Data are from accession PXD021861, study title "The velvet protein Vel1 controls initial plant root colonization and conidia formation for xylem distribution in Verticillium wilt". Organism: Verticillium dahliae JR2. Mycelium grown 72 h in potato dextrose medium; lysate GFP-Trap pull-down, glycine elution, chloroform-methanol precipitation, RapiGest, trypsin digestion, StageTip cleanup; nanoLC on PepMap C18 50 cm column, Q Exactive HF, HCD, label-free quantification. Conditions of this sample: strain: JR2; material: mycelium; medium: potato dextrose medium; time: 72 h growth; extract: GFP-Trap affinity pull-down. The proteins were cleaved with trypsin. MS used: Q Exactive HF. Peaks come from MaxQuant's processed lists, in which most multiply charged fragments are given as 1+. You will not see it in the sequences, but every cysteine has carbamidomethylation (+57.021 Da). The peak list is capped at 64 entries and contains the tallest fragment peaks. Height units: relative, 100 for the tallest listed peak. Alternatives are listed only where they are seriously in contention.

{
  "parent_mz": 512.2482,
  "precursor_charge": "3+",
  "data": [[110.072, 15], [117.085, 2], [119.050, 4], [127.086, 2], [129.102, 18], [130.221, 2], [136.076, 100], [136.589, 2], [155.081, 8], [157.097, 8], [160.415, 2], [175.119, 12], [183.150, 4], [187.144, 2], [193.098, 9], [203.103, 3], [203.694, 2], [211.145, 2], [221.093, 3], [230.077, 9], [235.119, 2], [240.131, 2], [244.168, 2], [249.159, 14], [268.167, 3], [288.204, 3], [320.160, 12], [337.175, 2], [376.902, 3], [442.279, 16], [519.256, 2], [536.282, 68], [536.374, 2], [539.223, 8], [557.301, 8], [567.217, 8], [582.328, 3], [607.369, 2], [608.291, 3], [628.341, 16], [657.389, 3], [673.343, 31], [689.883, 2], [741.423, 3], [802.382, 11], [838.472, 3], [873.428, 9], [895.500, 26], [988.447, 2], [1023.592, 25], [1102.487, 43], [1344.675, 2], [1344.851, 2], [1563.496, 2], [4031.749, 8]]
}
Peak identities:
- 175.119: y1 +R
- 536.282: y4 +PTY
- 673.343: y5 +H
- 337.175: y5++
- 802.382: y6 +E
- 873.428: y7 +A
- 988.447: y8 +D
- 1102.487: y10 +GG
- 608.291: y11++ +I
- 157.097: b2 +VG
- 320.160: b3 +Y
- 519.256: y4-NH3
- 129.102: a2
- 193.098: GY-CO internal
- 221.093: GY internal
- 230.077: GGD internal
- 235.119: HP internal
- 110.072: immonium H
- 136.076: immonium Y
Proposed sequence: VGYIGGDAEHPTYR
Estimated probability: 0.99
Modifications: none | Elemental formula: C68H99N19O22 | Monoisotopic mass: 1533.7212 Da | Mass error: +1.0 ppm | Matched intensity: 64% | Bond coverage: 9 of 13 | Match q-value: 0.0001 | Residues the ladder does not order: V1-G2, P11-Y13